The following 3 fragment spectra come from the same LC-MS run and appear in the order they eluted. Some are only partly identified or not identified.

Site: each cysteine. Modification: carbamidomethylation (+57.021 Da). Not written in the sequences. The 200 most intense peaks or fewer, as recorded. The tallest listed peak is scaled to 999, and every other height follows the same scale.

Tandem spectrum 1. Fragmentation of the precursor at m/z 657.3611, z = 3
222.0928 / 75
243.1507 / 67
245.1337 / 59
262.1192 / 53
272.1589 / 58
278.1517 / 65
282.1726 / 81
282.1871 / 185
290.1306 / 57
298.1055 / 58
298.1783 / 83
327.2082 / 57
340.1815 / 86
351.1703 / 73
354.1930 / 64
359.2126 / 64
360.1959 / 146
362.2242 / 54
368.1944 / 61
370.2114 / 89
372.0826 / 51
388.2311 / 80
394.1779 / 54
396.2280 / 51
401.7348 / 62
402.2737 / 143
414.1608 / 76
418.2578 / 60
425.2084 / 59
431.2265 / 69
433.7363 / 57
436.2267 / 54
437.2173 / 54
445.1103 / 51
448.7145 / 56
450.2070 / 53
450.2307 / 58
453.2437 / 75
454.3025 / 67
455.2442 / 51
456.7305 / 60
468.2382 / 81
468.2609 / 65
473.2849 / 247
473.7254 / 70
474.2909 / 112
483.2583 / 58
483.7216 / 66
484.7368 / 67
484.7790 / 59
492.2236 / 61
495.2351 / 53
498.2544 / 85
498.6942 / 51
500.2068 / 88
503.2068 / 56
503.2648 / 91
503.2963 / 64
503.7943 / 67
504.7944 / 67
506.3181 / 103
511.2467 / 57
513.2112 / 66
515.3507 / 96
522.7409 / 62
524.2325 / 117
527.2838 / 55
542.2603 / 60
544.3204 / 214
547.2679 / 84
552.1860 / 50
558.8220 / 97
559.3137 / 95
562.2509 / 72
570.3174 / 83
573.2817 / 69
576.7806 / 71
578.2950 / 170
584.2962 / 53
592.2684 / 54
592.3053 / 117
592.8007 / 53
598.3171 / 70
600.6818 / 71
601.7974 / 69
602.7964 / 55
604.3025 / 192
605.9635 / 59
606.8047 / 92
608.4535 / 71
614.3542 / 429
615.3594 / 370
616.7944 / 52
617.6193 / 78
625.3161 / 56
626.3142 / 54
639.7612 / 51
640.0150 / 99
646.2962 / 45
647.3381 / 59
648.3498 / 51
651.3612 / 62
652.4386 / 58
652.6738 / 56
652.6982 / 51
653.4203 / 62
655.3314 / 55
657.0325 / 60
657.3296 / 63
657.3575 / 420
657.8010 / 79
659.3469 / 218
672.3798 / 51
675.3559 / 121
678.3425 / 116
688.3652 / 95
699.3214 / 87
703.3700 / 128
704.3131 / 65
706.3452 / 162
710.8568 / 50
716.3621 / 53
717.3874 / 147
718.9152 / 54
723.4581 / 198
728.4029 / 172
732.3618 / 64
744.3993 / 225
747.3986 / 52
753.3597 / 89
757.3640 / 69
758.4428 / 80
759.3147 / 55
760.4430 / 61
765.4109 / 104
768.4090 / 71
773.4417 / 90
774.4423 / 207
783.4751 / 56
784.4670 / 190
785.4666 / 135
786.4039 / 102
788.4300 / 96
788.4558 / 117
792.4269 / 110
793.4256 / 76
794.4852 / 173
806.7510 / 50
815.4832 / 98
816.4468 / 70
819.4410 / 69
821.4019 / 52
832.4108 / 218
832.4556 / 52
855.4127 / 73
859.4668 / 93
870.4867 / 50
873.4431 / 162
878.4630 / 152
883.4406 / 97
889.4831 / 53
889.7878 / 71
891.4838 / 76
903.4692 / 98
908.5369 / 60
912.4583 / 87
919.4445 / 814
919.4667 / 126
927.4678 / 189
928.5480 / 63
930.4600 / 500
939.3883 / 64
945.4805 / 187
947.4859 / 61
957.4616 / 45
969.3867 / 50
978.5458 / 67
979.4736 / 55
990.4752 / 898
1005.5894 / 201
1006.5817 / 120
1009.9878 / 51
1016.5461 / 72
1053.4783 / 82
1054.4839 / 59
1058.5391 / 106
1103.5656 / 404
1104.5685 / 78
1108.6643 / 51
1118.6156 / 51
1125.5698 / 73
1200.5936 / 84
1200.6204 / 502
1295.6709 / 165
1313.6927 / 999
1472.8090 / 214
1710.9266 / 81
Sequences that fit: {"QLQQPEIQPNAAHLALAK": "90%"}
Elemental formula: C87H144N26O26
Matched intensity: 11%
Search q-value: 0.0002
Precursor neutral mass: 1969.061 Da
Residues the ladder does not order: Q1-Q3, P5-Q8, A12-H13, A15-K18
Ion assignments: y4 402.2737; y5 515.3507; y7 723.4581; y7^2 362.2242; y8 794.4852; y9 908.5369; y10 1005.5894; y10^2 503.2963; y14 1472.8090; b3 370.2114; y11-NH3^2 558.8220; y14-NH3^2 728.4029; y15-NH3^2 792.4269; y16-H2O 1710.9266; b5-NH3 578.2950; b6-H2O 706.3452; b7-H2O 819.4410; b8-H2O 947.4859; b17-H2O^2 903.4692; precursor-H2O^3 651.3612; y10^2 M+1 503.7943

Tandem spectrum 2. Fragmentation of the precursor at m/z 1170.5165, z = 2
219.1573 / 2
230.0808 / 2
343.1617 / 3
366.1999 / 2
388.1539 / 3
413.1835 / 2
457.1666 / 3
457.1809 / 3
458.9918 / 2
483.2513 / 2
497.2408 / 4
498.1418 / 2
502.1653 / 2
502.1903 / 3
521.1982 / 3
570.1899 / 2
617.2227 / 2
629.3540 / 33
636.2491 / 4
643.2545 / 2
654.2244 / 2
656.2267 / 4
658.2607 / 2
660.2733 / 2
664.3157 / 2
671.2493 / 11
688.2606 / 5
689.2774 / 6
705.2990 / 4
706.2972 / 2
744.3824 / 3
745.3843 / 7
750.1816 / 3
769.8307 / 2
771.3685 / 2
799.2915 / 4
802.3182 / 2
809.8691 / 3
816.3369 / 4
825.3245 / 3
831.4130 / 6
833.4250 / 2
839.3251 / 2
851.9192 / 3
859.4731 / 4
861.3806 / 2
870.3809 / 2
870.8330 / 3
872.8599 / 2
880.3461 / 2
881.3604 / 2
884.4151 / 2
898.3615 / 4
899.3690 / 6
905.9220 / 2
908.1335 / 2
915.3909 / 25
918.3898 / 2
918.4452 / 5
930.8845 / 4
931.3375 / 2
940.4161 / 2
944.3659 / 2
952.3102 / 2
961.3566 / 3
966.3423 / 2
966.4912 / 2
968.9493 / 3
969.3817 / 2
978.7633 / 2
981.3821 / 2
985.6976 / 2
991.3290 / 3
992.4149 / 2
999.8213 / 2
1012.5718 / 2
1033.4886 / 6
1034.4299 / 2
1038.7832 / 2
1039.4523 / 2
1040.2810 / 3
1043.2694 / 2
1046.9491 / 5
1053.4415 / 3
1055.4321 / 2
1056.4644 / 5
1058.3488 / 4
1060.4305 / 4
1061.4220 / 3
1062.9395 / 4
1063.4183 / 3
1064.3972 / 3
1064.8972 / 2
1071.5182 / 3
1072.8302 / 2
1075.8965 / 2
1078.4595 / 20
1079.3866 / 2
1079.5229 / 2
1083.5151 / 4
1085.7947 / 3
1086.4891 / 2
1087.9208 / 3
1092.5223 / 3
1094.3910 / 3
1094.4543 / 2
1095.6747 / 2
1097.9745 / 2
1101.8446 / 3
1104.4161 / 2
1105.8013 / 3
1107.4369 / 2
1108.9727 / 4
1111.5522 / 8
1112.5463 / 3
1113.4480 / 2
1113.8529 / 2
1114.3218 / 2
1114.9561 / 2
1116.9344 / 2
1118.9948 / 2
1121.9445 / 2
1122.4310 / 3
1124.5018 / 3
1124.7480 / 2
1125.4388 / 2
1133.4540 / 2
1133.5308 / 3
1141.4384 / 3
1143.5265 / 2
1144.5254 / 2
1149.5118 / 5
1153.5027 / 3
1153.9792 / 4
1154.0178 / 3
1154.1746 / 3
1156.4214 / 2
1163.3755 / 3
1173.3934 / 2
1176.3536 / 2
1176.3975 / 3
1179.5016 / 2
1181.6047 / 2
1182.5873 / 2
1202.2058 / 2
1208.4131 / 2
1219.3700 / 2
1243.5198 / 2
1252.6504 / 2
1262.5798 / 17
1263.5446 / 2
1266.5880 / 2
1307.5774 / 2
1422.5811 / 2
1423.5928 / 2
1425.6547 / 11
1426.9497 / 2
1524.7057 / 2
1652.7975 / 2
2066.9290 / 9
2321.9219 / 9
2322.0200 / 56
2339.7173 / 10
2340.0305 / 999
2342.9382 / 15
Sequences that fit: {"TGDNNWQVYTQDSSDPNSIAK": "60%"}
Precursor neutral mass: 2339.018 Da
Ion assignments: y6 629.3540; y7 744.3824; y8 831.4130; y9 918.4452; y10 1033.4886; y12 1262.5798; y13 1425.6547; y14 1524.7057; y15 1652.7975; y18 2066.9290; b5 502.1903; b6 688.2606; b7 816.3369; b8 915.3909; b9 1078.4595; b10 1179.5016; b11 1307.5774; b12 1422.5811; y11-H2O 1143.5265; b6-NH3 671.2493; b7-NH3 799.2915; b8-NH3 898.3615; b9-H2O 1060.4305; a6 660.2733; precursor 2340.0305; y11-H2O M+1 1144.5254; b12 M+1 1423.5928

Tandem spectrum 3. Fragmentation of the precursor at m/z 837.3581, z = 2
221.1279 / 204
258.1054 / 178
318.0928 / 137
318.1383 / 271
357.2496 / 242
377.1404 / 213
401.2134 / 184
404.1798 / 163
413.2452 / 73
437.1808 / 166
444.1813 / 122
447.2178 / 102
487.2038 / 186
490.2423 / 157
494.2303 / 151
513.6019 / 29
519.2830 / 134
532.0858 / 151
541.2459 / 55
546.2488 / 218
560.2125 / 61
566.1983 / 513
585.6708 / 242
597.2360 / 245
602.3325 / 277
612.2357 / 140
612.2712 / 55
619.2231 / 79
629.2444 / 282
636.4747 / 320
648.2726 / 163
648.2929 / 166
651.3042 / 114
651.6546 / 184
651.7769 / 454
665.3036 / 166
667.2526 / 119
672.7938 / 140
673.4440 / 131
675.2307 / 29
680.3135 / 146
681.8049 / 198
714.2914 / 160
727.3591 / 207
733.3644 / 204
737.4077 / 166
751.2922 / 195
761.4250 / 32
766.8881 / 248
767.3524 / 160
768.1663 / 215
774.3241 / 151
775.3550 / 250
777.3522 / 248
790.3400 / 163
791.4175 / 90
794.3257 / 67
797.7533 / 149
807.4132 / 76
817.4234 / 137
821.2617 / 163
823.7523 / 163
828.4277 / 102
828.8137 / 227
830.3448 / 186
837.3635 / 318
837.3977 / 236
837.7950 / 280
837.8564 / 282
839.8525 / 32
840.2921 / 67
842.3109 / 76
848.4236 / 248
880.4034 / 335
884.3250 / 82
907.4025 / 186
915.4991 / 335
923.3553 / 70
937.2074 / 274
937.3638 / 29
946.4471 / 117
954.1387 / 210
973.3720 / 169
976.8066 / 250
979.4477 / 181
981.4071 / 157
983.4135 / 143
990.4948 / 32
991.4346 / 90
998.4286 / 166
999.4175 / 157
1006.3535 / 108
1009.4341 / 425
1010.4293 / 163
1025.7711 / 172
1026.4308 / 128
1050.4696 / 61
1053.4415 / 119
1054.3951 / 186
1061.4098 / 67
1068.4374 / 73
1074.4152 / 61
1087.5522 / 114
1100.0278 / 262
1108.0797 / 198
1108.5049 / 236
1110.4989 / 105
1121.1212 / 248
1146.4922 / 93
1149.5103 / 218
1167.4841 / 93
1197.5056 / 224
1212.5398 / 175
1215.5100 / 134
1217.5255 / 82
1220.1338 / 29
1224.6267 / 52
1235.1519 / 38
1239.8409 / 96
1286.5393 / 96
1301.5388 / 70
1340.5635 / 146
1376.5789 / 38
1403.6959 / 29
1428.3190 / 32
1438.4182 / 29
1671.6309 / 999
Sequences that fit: {"TFSDDVEM(ox)MLEANR": "80%", "TFSDDVEMM(ox)LEANR": "5%"}
Positional isomers that this scan does not fully resolve.
Precursor neutral mass: 1672.702 Da
Ion assignments for the leading candidate: y5 602.3325; y6 733.3644; y7 880.4034; y8 1009.4341; y9 1108.5049; y10^2 612.2712; b5 566.1983; b7 794.3257; y8-H2O 991.4346; y9-NH3^2 546.2488; b3-H2O 318.1383; b8-H2O 923.3553; b9-H2O 1054.3951; b10-H2O 1167.4841; a2 221.1279; y8 M+1 1010.4293

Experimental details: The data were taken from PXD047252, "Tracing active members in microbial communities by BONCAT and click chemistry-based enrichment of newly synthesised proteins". Species in the dataset: Saccharomyces cerevisiae and Escherichia coli str. K-12 substr. W3110. Conditions of this sample: extract: newly synthesised protein eluate (amino acid-blocked streptavidin beads). Protease for the digest: trypsin. Recorded on Bruker Daltonics timsTOF series.